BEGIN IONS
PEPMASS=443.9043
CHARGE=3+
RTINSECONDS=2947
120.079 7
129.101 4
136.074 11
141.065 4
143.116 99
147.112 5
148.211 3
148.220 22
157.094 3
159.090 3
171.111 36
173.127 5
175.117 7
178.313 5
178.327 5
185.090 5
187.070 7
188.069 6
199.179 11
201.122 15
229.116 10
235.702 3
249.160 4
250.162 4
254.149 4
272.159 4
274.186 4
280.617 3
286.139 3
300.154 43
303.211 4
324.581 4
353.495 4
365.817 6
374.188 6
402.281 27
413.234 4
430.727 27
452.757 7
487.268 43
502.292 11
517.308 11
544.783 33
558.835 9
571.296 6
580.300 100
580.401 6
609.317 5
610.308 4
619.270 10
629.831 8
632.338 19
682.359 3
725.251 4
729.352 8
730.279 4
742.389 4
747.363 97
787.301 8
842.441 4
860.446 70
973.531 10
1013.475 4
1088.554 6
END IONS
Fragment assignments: y1 147.112; y2 303.211; y3 402.281; y4 517.308; y5 632.338; y6 747.363; y6^2 374.188; y7 860.446; y7^2 430.727; y8 973.531; y8^2 487.268; y9 1088.554; y9^2 544.783; y10^2 580.300; y11^2 629.831; b2 171.111; y1-H2O 129.101; y6-H2O 729.352; y7-H2O 842.441; y10-H2O^2 571.296; a2 143.116; AD internal 187.070; DL-CO internal 201.122; DL internal 229.116; VAD internal 286.139; ADL internal 300.154
Rank 1: AVADLLDDDVRK
Probability correct: 0.99
PTMs: none; Elemental formula: C56H96N16O21; Mass error: -1.9 ppm; Explained intensity: 76%; Measured neutral mass: 1328.691 Da; Order not shown by the fragments: none

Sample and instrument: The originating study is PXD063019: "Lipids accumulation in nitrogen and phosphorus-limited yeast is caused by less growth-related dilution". Species in the dataset: Yarrowia lipolytica and Rhodotorula toruloides. Sample details: strain: IFO0880; material: cells; method: label-free data-dependent acquisition, Orbitrap Fusion Lumos. Digestion: trypsin. Precursor fragmentation: HCD.